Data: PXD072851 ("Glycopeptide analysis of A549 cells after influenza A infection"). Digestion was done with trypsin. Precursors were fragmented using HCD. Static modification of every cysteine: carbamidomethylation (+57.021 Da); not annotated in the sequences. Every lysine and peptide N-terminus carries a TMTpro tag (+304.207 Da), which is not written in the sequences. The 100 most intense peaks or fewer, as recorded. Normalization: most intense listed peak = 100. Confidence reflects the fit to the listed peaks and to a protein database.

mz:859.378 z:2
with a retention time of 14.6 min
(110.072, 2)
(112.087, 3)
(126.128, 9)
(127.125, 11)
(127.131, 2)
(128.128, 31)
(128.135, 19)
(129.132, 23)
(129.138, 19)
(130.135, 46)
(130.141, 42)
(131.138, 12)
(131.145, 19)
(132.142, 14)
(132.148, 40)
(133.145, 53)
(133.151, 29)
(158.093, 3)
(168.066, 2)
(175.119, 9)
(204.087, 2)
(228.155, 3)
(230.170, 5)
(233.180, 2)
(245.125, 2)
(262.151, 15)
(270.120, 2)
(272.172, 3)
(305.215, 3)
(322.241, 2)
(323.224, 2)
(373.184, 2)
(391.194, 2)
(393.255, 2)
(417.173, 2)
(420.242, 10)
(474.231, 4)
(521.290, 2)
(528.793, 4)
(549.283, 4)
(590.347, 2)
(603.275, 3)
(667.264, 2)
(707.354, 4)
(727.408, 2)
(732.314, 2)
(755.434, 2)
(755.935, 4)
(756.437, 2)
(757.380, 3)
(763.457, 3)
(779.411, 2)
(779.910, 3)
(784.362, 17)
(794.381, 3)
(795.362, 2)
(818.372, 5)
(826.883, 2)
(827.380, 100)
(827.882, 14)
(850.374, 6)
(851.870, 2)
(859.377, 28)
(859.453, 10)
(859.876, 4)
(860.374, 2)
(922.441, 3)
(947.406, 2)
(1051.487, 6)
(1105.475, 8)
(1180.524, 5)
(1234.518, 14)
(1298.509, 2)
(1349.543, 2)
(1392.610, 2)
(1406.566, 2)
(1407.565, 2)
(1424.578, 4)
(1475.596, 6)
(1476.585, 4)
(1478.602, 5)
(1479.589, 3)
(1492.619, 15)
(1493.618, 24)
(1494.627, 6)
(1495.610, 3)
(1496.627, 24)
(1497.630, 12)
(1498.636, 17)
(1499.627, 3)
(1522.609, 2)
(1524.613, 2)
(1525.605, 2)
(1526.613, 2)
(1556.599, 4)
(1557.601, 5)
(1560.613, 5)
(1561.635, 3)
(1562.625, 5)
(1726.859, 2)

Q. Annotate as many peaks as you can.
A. 175.119 [y1 +R], 262.151 [y2 +S], 391.194 [y3 +E], 667.264 [y5 +EM(ox)], 1298.509 [y11], 420.242 [b1 +D], 549.283 [b2 +E], 707.354 [b4 +GT], 794.381 [b5 +S], 922.441 [b6 +Q], 1051.487 [b7 +E], 1180.524 [b8 +E], 158.093 [y1-NH3], 245.125 [y2-NH3], 373.184 [y3-H2O], 474.231 [y4-CH4SO], 603.275 [y5-CH4SO], 732.314 [y6-CH4SO], 860.374 [y7-CH4SO], 947.406 [y8-CH4SO], 1105.475 [y10-CH4SO], 1234.518 [y11-CH4SO], 1392.610 [b10-CH4SO], 521.290 [a2], 827.380 [parent-CH4SO 2+], 850.374 [parent-H2O 2+], 859.377 [parent 2+], 112.087 [imm(R-NH3)], 305.215 [tag ion], 126.128 [reporter], 127.125 [reporter], 127.131 [reporter], 128.128 [reporter], 128.135 [reporter], 129.132 [reporter], 129.138 [reporter], 130.135 [reporter], 130.141 [reporter], 131.138 [reporter], 131.145 [reporter], 132.142 [reporter], 132.148 [reporter], 133.145 [reporter], 133.151 [reporter], 827.882 [parent-CH4SO 2+ 13C], 859.876 [parent 2+ 13C]

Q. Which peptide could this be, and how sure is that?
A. DEGTSQEEM(ox)ESR
Confidence: 99%
Lower-ranked matches: none found